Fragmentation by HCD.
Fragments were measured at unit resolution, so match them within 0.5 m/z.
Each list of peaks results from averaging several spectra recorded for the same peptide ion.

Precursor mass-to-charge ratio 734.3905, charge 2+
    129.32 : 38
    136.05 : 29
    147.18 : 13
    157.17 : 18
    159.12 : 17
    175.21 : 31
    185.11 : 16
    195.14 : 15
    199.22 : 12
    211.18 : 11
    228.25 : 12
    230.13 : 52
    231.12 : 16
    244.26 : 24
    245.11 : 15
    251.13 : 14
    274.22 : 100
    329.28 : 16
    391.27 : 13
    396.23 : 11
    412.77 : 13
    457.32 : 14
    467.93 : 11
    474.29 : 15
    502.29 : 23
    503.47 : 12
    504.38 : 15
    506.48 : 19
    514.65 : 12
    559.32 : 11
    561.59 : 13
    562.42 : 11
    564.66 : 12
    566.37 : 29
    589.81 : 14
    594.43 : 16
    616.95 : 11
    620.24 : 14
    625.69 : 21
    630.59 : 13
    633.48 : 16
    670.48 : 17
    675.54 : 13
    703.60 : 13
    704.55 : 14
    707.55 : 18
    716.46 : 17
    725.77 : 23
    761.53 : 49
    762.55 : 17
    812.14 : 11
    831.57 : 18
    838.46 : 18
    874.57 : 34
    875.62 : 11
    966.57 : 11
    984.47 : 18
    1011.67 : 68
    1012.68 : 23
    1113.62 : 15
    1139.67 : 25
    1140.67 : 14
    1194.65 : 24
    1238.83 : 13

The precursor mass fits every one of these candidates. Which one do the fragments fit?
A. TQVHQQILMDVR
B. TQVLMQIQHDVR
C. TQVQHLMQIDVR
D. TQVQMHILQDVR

Best fit: C
Matches among the b and y ions: 12 for A, 8 for B, 19 for C and 14 for D.

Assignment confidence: very strong, 99%
Peak labels: 157.17 -> y1-H2O, 175.21 -> y1, 230.13 -> b2, 274.22 -> y2, 329.28 -> b3, 457.32 -> b4, 502.29 -> y4, 506.48 -> y8²⁺, 566.37 -> a5, 594.43 -> b5, 707.55 -> b6, 761.53 -> y6, 762.55 -> y6 iso1, 838.46 -> b7, 874.57 -> y7, 875.62 -> y7 iso1, 966.57 -> b8, 1011.67 -> y8, 1012.68 -> y8 iso1, 1139.67 -> y9, 1140.67 -> y9 iso1, 1194.65 -> b10, 1238.83 -> y10